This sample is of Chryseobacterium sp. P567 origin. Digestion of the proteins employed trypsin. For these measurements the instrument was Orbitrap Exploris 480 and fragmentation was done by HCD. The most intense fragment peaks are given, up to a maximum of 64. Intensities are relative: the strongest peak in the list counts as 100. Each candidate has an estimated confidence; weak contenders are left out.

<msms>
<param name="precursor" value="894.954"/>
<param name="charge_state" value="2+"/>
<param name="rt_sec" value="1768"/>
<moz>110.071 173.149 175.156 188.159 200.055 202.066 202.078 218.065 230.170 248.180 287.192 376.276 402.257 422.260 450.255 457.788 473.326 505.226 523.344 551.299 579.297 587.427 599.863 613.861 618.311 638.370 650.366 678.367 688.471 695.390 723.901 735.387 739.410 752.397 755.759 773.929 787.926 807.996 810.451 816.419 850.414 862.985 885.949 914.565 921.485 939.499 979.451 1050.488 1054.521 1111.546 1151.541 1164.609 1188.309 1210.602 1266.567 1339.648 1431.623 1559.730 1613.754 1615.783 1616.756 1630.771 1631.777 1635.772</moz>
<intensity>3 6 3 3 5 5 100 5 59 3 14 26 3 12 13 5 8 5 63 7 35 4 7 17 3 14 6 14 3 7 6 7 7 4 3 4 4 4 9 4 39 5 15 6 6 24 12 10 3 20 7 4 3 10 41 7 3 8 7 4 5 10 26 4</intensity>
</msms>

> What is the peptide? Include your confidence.
(tmt)-GYEVGDEATDFK(tmt) [99%]

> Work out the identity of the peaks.
376.276 (y1), 523.344 (y2), 638.370 (y3), 739.410 (y4), 810.451 (y5), 939.499 (y6), 1054.521 (y7), 1111.546 (y8), 1210.602 (y9), 1339.648 (y10), 287.192 (b1), 450.255 (b2), 579.297 (b3), 678.367 (b4), 735.387 (b5), 850.414 (b6), 979.451 (b7), 1050.488 (b8), 1151.541 (b9), 1266.567 (b10), 921.485 (y6-H2O), 422.260 (a2), 551.299 (a3), 650.366 (a4), 885.949 (p-H2O++), 230.170 (tag ion)

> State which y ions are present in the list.
y1, y2, y3, y4, y5, y6, y7, y8, y9 and y10.

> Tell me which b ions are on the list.
b1, b2, b3, b4, b5, b6, b7, b8, b9 and b10.